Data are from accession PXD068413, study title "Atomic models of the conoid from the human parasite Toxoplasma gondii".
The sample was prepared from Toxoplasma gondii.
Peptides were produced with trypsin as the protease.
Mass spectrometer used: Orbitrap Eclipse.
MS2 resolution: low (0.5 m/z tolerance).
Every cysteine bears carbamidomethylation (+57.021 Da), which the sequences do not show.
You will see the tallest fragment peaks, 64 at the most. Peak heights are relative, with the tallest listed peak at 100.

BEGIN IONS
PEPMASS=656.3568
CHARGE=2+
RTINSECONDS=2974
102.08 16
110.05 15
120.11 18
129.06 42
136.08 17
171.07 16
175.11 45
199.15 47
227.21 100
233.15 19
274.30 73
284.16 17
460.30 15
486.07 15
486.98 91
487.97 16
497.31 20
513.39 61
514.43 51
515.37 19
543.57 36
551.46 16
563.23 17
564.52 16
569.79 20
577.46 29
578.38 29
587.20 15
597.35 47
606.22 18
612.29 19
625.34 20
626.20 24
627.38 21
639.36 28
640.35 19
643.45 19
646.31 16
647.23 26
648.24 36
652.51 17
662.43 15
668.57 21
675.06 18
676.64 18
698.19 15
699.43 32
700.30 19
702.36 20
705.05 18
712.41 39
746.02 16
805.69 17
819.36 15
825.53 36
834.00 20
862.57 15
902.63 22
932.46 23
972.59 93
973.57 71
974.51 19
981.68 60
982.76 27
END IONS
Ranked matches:
* LLIPYDHADVR (confidence 99%)
Modified residues: none
Molecular formula: C60H94N16O17
Monoisotopic mass: 1310.6983 Da
Error: +0.6 ppm
Bonds covered: 7 of 10
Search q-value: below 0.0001
Protein: CRAL/TRIO domain-containing protein (TGME49_297180, S8FEB8)
Residues: 259-269
Species: Toxoplasma gondii
Observed mass: 1310.699 Da
What each peak is:
- 110.05: imm(H)
- 136.08: imm(Y)
- 175.11: y1+
- 199.15: a2+
- 227.21: b2+
- 274.30: y2+
- 460.30: y4+
- 486.98: y8++
- 543.57: y9++
- 597.35: y5+
- 648.24: parent-NH3++
- 712.41: y6+
- 972.59: y8+
- 973.57: y8+ M+1